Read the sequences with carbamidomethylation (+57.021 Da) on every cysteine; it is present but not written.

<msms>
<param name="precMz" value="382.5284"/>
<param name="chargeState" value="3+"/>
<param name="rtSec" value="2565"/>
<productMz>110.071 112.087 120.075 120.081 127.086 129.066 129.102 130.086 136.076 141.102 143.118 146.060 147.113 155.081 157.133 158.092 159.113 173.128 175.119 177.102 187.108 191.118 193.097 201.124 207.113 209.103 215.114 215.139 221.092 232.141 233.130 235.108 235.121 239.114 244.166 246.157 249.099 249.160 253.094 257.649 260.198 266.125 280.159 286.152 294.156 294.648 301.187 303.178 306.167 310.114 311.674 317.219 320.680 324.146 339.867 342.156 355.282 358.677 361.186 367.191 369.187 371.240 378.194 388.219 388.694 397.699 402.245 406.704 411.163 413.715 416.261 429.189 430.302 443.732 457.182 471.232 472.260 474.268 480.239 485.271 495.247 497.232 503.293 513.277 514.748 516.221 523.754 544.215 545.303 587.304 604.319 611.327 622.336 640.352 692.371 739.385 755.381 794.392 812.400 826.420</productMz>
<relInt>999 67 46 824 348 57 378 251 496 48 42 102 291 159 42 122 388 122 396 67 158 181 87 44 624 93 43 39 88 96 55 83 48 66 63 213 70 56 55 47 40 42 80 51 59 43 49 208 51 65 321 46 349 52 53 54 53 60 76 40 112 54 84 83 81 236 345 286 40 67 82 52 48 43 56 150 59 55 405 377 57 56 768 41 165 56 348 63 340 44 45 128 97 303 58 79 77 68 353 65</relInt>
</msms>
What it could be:
1. VSFGDHTVAGR, confident
Mods: none; Chemical formula: C49H76N16O16; Explained intensity: 60%; Bond coverage: 10 of 10; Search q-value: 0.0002; Peptide ends: one end was not made by the enzyme; Order taken from the database: none
Ion assignments: H immonium (110.071); R-NH3 immonium (112.087); F immonium (120.081); internal AG (129.066); y1-NH3 (158.092); a2 (159.113); internal TV-CO (173.128); y1 (175.119); b2 (187.108); internal TV (201.124); internal SF-CO (207.113); y2-NH3 (215.114); y2 (232.141); internal SF (235.108); internal HT (239.114); internal DH (253.094); y3-NH3 (286.152); y3 (303.178); internal GDH (310.114); y6-H2O^2+ (311.674); y6^2+ (320.680); y7-H2O^2+ (369.187); y7^2+ (378.194); y8-H2O^2+ (397.699); y4 (402.245); y8^2+ (406.704); internal GDHT (411.163); internal FGDH (457.182); y9-H2O^2+ (471.232); y9^2+ (480.239); y5 (503.293); y10-H2O^2+ (514.748); y10^2+ (523.754); y6-H2O (622.336); y6 (640.352); y7 (755.381); y8-H2O (794.392); y8 (812.400)

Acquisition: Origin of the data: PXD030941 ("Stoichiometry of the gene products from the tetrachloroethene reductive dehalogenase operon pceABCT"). Sample organism: Dehalobacter restrictus. Digestion of the proteins employed trypsin. Spectra were acquired by HCD fragmentation; the instrument was Orbitrap Exploris 480.